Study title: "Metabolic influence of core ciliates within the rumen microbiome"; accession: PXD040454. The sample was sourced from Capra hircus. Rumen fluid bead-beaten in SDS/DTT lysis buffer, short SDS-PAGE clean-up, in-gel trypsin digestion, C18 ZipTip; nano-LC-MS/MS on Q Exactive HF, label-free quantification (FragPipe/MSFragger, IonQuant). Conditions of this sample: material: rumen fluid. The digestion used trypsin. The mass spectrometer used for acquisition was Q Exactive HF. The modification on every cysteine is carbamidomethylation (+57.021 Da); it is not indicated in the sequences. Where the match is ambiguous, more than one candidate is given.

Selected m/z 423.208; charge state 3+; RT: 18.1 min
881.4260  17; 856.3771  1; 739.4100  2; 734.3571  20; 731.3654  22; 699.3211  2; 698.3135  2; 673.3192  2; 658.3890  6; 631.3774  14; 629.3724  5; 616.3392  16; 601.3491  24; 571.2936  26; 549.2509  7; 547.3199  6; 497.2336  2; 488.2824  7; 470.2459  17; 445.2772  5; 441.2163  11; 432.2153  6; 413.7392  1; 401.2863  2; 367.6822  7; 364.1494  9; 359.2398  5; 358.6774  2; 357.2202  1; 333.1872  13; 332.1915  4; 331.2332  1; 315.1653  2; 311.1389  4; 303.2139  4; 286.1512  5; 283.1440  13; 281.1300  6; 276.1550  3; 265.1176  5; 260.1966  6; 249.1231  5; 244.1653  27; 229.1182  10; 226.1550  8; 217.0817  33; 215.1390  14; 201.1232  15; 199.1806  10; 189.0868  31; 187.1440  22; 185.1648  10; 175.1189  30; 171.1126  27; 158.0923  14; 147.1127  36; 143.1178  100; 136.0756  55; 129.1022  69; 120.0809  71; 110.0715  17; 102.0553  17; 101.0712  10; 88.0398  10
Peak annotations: 175.1189 = y1 +R; 333.1872 = y3 +SA; 470.2459 = y4 +H; 571.2936 = y5 +T; 286.1512 = y5(2+); 734.3571 = y6 +Y; 367.6822 = y6(2+); 881.4260 = y7 +F; 441.2163 = y7(2+); 549.2509 = y9(2+) +SE; 171.1126 = b2 +AV; 158.0923 = y1-NH3; 358.6774 = y6-H2O(2+); 432.2153 = y7-H2O(2+); 143.1178 = a2; 189.0868 = SE-CO internal; 217.0817 = SE internal; 265.1176 = YT internal; 283.1440 = FY-CO internal; 311.1389 = FY internal; 364.1494 = SEF internal; 102.0553 = Imm-E; 110.0715 = Imm-H; 120.0809 = Imm-F; 136.0756 = Imm-Y
ID: AVSEFYTHSAR (confidence 99%)
Molecular formula: C56H82N16O18
Bond coverage: 7 of 10
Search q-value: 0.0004
Source protein: Mucin 5B, oligomeric mucus/gel-forming (A0A8C2PP52)
Residues: 151-161
Neutral mass: 1266.602 Da
Residues whose order the peaks leave open: A1-V2, S3-E4, S9-A10